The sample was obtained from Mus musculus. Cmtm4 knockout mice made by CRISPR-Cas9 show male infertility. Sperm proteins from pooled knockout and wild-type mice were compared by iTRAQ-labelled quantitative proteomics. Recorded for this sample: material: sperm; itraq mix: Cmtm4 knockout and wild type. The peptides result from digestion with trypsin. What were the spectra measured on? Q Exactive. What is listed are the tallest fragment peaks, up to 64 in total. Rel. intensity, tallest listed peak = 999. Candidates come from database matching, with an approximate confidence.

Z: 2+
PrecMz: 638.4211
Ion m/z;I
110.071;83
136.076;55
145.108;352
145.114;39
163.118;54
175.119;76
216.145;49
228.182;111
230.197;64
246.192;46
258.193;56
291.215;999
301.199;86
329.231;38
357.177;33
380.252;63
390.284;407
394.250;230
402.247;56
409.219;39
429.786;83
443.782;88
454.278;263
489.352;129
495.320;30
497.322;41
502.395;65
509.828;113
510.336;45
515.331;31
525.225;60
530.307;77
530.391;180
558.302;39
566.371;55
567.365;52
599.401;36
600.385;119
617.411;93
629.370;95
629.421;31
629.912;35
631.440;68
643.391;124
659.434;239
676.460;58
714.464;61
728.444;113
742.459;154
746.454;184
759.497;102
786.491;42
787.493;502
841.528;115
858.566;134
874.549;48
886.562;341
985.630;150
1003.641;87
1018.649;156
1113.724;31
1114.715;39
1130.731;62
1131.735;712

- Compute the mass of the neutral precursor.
  1274.828 Da. Working: subtract the proton mass 1.00728 from the m/z, then multiply by 2.

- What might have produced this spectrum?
  [iTRAQ4plex]-LK[iTRAQ4plex]EQVVK[iTRAQ4plex] (almost certain)

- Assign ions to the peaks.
  145.108 -> intact tag, 230.197 -> a1, 258.193 -> b1, 291.215 -> y1, 357.177 -> int EQV, 390.284 -> y2, 394.250 -> b4²⁺, 402.247 -> int K[iTRAQ4plex]E, 443.782 -> b5²⁺, 489.352 -> y3, 502.395 -> a2, 509.828 -> y6²⁺, 530.307 -> int K[iTRAQ4plex]EQ, 530.391 -> b2, 599.401 -> y4-H2O, 600.385 -> y4-NH3, 617.411 -> y4, 629.370 -> int K[iTRAQ4plex]EQV, 629.421 -> p-H2O²⁺, 629.912 -> p-NH3²⁺, 631.440 -> a3, 659.434 -> b3, 728.444 -> y5-H2O, 746.454 -> y5, 759.497 -> a4, 787.493 -> b4, 858.566 -> a5, 886.562 -> b5, 985.630 -> b6, 1018.649 -> y6

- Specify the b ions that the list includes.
  b1, b2, b3, b4, b5 and b6.